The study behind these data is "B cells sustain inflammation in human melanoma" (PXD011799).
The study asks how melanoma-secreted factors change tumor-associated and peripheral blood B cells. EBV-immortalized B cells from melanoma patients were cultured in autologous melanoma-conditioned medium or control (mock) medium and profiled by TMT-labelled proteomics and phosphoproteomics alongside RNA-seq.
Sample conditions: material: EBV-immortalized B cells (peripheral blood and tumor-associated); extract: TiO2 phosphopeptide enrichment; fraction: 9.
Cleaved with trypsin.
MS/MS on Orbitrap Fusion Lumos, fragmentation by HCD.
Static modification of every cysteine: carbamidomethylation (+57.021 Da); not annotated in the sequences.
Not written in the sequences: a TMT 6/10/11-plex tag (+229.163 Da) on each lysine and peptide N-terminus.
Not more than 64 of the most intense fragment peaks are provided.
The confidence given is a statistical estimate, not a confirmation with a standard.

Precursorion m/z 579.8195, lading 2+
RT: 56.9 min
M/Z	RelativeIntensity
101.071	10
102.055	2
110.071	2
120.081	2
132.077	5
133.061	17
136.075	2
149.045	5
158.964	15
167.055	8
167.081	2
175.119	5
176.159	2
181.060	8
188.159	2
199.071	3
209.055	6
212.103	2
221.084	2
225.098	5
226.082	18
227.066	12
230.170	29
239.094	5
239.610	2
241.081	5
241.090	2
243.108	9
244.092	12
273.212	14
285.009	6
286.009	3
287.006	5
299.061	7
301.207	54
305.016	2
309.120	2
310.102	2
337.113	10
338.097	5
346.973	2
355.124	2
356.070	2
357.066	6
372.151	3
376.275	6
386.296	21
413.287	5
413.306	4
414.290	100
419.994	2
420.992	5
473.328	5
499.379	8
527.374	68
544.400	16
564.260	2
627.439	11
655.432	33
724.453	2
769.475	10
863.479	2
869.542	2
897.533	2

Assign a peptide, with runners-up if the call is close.
- AILQNQEN (0.99)

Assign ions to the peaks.
m/z 414.290: b2+
m/z 527.374: b3+
m/z 301.207: b1+
m/z 655.432: b4+
m/z 230.170: tag ion
m/z 386.296: a2+
m/z 133.061: y1+
m/z 273.212: a1+
m/z 244.092: y2-H2O+
m/z 627.439: a4+
m/z 769.475: b5+
m/z 101.071: imm Q
m/z 243.108: int. QN
m/z 499.379: a3+
m/z 372.151: y3-H2O+
m/z 897.533: b6+
m/z 869.542: a6+
m/z 102.055: imm E

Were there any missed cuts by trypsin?
There are none.

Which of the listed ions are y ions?
y1.